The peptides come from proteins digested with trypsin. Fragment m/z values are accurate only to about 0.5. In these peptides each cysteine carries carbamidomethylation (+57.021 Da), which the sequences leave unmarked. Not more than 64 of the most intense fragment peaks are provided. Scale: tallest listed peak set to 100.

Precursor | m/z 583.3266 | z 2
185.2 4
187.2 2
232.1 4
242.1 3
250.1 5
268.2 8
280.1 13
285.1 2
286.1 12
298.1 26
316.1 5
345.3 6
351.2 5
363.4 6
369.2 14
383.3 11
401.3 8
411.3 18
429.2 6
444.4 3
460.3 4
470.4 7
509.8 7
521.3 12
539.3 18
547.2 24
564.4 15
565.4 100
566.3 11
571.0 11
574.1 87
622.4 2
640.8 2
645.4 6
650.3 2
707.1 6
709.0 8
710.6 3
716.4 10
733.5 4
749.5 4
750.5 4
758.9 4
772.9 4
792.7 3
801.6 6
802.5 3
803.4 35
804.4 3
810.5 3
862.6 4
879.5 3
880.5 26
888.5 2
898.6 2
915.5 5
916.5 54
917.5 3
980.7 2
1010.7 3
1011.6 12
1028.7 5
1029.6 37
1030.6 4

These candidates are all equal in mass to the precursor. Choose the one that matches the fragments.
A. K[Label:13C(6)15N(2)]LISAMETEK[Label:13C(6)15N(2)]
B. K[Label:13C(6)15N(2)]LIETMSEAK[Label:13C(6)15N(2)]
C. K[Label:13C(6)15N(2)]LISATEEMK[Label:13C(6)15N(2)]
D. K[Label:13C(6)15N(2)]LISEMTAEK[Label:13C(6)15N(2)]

C. Matched ions (b and y): 9 for A, 7 for B, 12 for C and 8 for D.

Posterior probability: 0.99
Peaks accounted for: precursor-H2O²⁺ at 574.1, y8 at 916.5, y9 at 1029.6, y7 at 803.4, b8 at 880.5, y2 at 286.1, b5 at 521.3, b9 at 1011.6, y6 at 716.4, y2-H2O at 268.2, b3 at 363.4, y5 at 645.4, b3-H2O at 345.3, b2-H2O at 232.1, b7-H2O at 733.5, y9 13C at 1030.6, b8-H2O at 862.6, y8 13C at 917.5, y7 13C at 804.4, b6 at 622.4, y8-H2O at 898.6